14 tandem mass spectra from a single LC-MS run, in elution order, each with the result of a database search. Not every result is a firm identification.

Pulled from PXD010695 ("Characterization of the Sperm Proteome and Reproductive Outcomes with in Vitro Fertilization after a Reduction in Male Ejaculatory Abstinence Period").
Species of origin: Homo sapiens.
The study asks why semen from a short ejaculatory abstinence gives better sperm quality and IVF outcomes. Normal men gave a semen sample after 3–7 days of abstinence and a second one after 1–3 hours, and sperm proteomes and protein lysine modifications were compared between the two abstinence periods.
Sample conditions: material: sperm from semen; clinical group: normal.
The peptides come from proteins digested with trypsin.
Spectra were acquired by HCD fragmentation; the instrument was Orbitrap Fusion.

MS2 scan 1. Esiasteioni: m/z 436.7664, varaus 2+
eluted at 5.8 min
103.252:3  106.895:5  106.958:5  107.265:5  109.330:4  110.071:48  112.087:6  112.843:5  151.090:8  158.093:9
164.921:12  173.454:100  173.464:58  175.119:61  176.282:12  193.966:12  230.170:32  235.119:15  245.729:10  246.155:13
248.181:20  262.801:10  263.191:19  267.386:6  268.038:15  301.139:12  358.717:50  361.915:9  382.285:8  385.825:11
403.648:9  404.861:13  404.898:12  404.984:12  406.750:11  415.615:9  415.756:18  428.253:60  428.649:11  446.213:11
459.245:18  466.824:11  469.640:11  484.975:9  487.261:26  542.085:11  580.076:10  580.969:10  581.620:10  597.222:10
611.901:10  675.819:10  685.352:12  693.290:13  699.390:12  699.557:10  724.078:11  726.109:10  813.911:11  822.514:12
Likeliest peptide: unknown
Measured neutral mass: 871.518 Da

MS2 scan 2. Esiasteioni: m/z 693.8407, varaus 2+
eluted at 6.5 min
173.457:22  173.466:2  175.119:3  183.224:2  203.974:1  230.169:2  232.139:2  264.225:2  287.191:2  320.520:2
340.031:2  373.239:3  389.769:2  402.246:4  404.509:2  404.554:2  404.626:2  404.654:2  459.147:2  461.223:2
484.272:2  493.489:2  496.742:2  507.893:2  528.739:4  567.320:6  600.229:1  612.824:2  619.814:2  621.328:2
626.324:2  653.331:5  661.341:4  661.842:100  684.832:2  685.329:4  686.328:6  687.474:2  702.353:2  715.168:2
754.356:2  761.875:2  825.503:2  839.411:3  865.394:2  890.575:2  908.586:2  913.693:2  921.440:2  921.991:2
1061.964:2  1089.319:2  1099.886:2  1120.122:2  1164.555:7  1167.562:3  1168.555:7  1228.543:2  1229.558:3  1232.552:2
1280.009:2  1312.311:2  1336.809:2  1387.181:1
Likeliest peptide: no peptide assigned
Measured neutral mass: 1385.667 Da

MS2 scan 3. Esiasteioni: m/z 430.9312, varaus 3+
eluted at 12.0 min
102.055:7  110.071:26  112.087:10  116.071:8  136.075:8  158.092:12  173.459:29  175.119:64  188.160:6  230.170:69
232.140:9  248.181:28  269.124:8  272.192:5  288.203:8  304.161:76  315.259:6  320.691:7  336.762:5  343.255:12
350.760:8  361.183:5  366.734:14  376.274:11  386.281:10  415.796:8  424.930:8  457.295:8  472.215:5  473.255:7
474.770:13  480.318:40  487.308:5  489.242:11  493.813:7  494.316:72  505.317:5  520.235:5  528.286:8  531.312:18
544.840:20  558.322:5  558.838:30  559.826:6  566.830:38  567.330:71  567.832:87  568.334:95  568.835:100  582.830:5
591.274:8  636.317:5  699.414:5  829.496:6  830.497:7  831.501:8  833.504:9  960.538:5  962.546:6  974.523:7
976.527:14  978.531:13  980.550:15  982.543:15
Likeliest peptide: [TMT6plex]-LK[TMT6plex]ASEER, 0.65 or something unlisted, 0.35
Measured neutral mass: 1289.772 Da
Annotation:
175.119 → y1
304.161 → y2
520.235 → y4
591.274 → y5
474.770 → y6 2+
343.255 → b1
350.760 → b2 2+
386.281 → b3 2+
494.316 → b5 2+
558.838 → b6 2+
158.092 → y1-NH3
315.259 → a1
424.930 → parent-H2O 3+
102.055 → imm(E)
112.087 → imm(R-NH3)
230.170 → intact tag

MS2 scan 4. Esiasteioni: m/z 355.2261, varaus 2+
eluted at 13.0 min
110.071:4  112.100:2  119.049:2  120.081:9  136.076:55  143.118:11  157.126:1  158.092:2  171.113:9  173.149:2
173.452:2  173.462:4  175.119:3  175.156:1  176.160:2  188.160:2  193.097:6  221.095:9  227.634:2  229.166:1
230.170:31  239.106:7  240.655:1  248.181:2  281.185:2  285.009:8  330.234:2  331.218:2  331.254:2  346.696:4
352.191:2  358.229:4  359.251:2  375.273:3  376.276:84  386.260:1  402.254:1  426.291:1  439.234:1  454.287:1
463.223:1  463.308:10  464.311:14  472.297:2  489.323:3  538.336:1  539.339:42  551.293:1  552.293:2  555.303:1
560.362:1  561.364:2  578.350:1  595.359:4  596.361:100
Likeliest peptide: no peptide assigned
Measured neutral mass: 708.438 Da

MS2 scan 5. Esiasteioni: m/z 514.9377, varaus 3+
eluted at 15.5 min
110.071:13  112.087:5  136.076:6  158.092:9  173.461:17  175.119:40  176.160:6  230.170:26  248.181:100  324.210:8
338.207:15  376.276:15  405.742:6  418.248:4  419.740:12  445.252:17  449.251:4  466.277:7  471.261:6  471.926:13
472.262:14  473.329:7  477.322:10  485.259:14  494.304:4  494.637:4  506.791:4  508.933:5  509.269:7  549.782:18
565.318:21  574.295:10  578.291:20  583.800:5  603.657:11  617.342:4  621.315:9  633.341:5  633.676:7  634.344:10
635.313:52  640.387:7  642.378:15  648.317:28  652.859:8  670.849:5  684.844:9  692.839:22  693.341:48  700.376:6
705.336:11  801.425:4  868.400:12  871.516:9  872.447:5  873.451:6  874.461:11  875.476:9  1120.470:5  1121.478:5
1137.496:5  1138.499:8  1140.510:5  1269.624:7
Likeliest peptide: no reliable match
Measured neutral mass: 1541.791 Da

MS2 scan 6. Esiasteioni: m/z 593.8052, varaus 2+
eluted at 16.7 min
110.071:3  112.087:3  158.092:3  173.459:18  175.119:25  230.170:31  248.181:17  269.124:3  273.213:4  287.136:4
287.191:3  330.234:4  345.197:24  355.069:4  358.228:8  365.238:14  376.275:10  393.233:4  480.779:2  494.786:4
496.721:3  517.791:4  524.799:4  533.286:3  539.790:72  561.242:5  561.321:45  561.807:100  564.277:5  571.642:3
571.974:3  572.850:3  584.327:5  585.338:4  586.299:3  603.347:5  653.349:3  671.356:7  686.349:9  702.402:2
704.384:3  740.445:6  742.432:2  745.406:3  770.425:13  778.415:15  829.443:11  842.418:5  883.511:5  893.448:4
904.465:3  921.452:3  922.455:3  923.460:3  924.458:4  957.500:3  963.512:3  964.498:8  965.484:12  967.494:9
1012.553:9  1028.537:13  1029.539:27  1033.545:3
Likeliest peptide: unassigned
Measured neutral mass: 1185.596 Da

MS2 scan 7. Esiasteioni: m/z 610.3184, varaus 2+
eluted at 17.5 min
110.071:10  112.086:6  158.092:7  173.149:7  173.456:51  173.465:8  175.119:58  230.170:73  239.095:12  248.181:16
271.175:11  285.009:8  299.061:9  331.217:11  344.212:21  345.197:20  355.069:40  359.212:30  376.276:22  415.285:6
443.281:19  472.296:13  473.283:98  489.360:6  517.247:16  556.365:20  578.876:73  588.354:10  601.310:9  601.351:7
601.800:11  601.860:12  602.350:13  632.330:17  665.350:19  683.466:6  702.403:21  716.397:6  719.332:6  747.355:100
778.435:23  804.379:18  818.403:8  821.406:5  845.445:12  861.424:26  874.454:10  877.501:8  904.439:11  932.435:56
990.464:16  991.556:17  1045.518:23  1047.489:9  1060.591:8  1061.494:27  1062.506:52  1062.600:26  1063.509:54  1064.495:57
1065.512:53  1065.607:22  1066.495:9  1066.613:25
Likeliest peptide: [TMT6plex]-ELC[Carbamidomethyl]DGQLR, 0.90
Modified residues: a TMT 6/10/11-plex tag on the N-terminus and carbamidomethylation on C3; Intensity explained: 39%; Bond coverage: 7 of 7; Protein match: Transmembrane protein 191C (TMEM191C, A6NGB0); Measured neutral mass: 1218.622 Da
Annotation:
175.119 → y1
473.283 → y4
861.424 → y7
359.212 → b1
472.296 → b2
632.330 → b3
747.355 → b4
804.379 → b5
932.435 → b6
1045.518 → b7
158.092 → y1-NH3
271.175 → y2-NH3
331.217 → a1
904.439 → a6
601.310 → parent-H2O 2+
601.800 → parent-NH3 2+
112.086 → imm(R-NH3)
230.170 → intact tag

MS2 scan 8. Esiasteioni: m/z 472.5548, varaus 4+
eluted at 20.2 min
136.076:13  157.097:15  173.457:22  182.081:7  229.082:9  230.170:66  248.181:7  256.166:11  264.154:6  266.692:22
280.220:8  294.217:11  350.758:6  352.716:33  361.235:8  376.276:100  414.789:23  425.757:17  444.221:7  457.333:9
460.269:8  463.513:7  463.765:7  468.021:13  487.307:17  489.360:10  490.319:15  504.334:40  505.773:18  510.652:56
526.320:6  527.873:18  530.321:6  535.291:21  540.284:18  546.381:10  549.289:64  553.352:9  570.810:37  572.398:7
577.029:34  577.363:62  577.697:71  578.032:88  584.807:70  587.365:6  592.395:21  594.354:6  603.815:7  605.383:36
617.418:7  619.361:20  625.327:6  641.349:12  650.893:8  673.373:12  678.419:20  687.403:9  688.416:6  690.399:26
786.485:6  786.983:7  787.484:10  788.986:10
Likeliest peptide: [TMT6plex]-K[TMT6plex]IQLLEGDRK[TMT6plex], 0.85 or something unlisted, 0.15
Modified residues: a TMT 6/10/11-plex tag on the N-terminus, a TMT 6/10/11-plex tag on K1 and a TMT 6/10/11-plex tag on K10; Intensity explained: 26%; Bond coverage: 7 of 9; Protein match: Outer dynein arm-docking complex subunit 3 (ODAD3, A5D8V7); Measured neutral mass: 1886.190 Da
Annotation:
376.276 → y1
266.692 → y2 2+
352.716 → y4 2+
530.321 → y7 2+
594.354 → y8 2+
650.893 → y9 2+
294.217 → b1 2+
350.758 → b2 2+
414.789 → b3 2+
527.873 → b5 2+
592.395 → b6 2+
678.419 → b8 2+
687.403 → y4-NH3
230.170 → intact tag

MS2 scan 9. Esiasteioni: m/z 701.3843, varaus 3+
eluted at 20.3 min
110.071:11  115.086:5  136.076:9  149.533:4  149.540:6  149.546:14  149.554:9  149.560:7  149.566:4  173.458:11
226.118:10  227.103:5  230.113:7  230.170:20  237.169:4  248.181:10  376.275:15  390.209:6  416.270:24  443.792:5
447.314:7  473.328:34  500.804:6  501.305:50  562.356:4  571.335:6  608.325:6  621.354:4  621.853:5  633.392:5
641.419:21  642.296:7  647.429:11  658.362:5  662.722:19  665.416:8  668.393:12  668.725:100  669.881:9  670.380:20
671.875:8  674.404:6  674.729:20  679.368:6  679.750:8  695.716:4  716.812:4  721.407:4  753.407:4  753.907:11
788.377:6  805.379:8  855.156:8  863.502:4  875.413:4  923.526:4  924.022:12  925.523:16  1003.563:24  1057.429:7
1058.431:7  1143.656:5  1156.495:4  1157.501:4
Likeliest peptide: not identified
Measured neutral mass: 2101.131 Da

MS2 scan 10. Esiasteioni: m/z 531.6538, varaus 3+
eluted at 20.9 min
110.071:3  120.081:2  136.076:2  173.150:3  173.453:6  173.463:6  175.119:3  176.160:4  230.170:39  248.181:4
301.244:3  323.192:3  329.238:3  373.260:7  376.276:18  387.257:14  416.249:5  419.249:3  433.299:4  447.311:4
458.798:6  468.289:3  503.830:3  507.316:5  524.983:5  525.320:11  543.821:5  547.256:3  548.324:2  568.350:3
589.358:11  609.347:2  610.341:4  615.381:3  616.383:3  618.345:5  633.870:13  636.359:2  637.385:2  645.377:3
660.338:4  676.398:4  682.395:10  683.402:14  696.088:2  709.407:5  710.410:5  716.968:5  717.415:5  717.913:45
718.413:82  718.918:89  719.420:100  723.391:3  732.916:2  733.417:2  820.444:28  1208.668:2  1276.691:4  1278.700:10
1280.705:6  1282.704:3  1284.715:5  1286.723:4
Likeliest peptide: [TMT6plex]-WK[TMT6plex]PSEMK[TMT6plex], 0.90
Modified residues: a TMT 6/10/11-plex tag on the N-terminus, a TMT 6/10/11-plex tag on K2 and a TMT 6/10/11-plex tag on K7; Intensity explained: 21%; Bond coverage: 6 of 6; Protein match: Ubiquitin carboxyl-terminal hydrolase 47 (USP47, Q96K76); Measured neutral mass: 1591.940 Da
Annotation:
376.276 → y1
507.316 → y2
636.359 → y3
723.391 → y4
820.444 → y5
589.358 → y6 2+
416.249 → b1
387.257 → b2 2+
543.821 → b5 2+
609.347 → b6 2+
618.345 → y3-H2O
230.170 → intact tag

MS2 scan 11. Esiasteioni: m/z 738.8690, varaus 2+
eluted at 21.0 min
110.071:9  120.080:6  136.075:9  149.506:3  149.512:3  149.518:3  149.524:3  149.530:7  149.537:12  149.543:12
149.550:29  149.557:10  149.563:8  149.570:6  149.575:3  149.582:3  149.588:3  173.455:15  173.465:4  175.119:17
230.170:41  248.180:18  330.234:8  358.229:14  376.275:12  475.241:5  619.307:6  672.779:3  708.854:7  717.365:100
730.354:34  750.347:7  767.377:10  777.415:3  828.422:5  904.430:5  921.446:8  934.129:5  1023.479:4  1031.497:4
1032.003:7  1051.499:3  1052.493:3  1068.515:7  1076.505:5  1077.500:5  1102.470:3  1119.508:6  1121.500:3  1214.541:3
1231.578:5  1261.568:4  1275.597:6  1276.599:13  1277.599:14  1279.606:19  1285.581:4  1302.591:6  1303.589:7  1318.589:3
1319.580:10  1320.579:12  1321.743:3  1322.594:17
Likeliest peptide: none found
Measured neutral mass: 1475.723 Da

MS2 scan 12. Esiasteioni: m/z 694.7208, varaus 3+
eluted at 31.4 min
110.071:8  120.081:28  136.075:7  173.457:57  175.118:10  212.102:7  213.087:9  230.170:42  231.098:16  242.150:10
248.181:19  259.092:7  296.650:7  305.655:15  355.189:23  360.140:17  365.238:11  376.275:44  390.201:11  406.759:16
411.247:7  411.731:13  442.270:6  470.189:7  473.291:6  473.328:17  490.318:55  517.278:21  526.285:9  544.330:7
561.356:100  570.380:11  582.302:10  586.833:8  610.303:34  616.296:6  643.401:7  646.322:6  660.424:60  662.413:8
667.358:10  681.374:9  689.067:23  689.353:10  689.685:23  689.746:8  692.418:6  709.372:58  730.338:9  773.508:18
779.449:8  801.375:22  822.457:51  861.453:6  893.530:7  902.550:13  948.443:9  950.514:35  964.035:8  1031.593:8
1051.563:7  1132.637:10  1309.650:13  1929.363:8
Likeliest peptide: none found
Measured neutral mass: 2081.141 Da

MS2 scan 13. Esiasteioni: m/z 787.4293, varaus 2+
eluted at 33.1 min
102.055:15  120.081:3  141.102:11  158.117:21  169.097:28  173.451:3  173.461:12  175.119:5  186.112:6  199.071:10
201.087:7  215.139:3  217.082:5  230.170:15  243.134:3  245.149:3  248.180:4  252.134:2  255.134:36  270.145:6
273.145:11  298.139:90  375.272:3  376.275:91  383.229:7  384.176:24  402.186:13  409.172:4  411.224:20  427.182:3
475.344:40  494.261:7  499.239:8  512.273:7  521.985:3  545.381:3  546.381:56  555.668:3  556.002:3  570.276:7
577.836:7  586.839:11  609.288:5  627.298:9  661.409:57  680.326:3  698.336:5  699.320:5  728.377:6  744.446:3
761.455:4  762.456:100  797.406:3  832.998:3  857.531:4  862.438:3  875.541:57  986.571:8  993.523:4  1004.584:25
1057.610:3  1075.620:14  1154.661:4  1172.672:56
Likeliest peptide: no reliable match
Measured neutral mass: 1572.844 Da

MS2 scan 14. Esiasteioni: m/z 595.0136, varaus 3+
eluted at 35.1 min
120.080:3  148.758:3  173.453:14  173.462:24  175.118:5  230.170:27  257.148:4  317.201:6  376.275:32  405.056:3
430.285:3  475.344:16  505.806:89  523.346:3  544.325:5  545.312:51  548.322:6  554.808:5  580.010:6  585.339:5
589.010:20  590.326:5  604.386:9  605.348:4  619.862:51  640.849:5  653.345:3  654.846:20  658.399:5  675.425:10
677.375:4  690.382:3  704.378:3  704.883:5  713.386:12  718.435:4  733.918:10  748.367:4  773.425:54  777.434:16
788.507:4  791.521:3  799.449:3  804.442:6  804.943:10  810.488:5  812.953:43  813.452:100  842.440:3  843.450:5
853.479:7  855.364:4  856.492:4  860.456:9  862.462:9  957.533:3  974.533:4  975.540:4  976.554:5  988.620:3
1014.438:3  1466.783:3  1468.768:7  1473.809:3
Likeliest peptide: not identified
Measured neutral mass: 1782.019 Da